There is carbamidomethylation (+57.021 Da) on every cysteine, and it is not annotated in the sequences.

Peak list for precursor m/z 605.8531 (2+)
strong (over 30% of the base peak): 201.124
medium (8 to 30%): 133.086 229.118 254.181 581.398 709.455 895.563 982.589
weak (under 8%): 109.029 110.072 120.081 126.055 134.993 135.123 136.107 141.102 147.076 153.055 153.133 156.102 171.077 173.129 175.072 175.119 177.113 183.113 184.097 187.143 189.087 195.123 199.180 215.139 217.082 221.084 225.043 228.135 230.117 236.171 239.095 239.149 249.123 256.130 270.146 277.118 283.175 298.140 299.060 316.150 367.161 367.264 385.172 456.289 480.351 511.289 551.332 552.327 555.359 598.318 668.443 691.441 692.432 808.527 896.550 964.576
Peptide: DLSSVQTLLTK[Label:13C(6)] (prob. 0.99)
Modified residues: a heavy SILAC label on K11
Chemical formula: C46[13C]6H93N13O19
Matched intensity: 62%
Cleavages seen: 9 of 10
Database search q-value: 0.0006
Protein match: Spectrin alpha chain, non-erythrocytic 1 (Sptan1, P16546)
Taxon: Mus musculus
Ions assigned: y1-H2O 135.123, y1-NH3 136.107, internal SS-CO 147.076, y1 153.133, internal SS 175.072, internal TL-CO 187.143, a2 201.124, internal TL 215.139, internal VQ 228.135, b2 229.118, y2-H2O 236.171, y2 254.181, b3-H2O 298.140, b3 316.150, y3 367.264, b4-H2O 385.172, y4 480.351, y5 581.398, y6-H2O 691.441, y6-NH3 692.432, y6 709.455, y7 808.527, y8 895.563, y9-H2O 964.576, y9 982.589

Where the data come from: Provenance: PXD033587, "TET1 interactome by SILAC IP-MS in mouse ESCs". Source species: Mus musculus. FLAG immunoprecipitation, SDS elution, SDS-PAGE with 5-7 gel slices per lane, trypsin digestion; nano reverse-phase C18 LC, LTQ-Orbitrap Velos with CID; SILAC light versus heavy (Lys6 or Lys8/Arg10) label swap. Recorded for this sample: material: embryonic stem cells; silac mix: Tet1 FLAG IP (light) vs empty vector IP (heavy). The proteins underwent trypsin digestion. Instrument: LTQ Orbitrap Velos, HCD.